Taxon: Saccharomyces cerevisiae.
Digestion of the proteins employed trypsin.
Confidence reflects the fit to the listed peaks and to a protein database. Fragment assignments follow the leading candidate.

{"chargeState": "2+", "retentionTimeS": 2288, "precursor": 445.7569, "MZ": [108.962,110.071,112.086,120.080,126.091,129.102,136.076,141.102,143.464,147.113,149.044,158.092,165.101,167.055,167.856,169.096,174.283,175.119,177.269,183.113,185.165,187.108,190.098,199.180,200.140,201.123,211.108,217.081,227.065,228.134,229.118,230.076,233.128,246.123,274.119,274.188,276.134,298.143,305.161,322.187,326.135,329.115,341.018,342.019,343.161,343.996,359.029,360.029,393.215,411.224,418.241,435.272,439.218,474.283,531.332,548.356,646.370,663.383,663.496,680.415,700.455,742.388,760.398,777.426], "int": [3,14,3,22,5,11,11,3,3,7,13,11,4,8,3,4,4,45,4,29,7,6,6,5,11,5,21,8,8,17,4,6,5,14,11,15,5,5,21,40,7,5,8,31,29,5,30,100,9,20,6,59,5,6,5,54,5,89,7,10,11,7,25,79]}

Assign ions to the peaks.
mz,ion
112.086,imm R-NH3
120.080,imm F
158.092,y1-NH3+
175.119,y1+
200.140,a2+
201.123,int DL-CO
211.108,b2-NH3+
228.134,b2+
229.118,int DL
230.076,int ND
305.161,y2-NH3+
322.187,y2+
326.135,b3-NH3+
343.161,b3+
418.241,y3-NH3+
435.272,y3+
439.218,b4-NH3+
531.332,y4-NH3+
548.356,y4+
663.383,y5+
760.398,y6-NH3+
777.426,y6+

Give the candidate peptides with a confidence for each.
#1 LNDLIFR [99%]

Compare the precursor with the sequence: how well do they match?
Calculated m/z: 445.7584; error: -3.3 ppm.

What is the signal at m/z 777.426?
The identity of the m/z 777.426 peak is y6+: the last 6 residues (NDLIFR), charge 1+.